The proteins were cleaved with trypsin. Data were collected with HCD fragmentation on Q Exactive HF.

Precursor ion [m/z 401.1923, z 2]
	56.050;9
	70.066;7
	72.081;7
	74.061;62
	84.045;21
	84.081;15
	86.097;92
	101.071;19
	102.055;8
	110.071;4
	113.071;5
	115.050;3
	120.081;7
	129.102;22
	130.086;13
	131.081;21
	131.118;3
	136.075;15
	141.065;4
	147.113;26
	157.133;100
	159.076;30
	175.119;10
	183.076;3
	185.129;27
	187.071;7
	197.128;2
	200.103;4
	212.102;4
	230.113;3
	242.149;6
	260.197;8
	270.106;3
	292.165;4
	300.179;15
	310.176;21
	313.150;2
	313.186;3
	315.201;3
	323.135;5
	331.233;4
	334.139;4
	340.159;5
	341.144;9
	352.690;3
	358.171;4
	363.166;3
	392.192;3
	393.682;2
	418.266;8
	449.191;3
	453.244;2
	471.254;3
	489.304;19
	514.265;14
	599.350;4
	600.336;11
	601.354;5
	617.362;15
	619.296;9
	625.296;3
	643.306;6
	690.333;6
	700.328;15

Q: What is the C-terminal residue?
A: Lysine (K)

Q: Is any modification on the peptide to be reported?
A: No modification to report.

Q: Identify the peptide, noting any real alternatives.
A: {"TGEGFYK": "very high"}

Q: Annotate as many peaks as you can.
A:
- a1, 74.061
- immonium E-H2O, 84.045
- immonium K-NH3, 84.081
- immonium E, 102.055
- immonium F, 120.081
- y1-H2O, 129.102
- y1-NH3, 130.086
- a2, 131.081
- immonium Y, 136.075
- b2-H2O, 141.065
- y1, 147.113
- b2, 159.076
- b3-H2O, 270.106
- y2-H2O, 292.165
- y2, 310.176
- y5-H2O²⁺, 313.150
- int EGF, 334.139
- y4, 514.265
- y5-H2O, 625.296
- y5, 643.306
- y6, 700.328
Another precursor seems to contribute: ALQASALK, charge 2, m/z 401.24; its peaks: b2 185.129, y2 260.197, b3 313.186, y3 331.233, y4 418.266, b5 471.254, y5 489.304, y6 617.362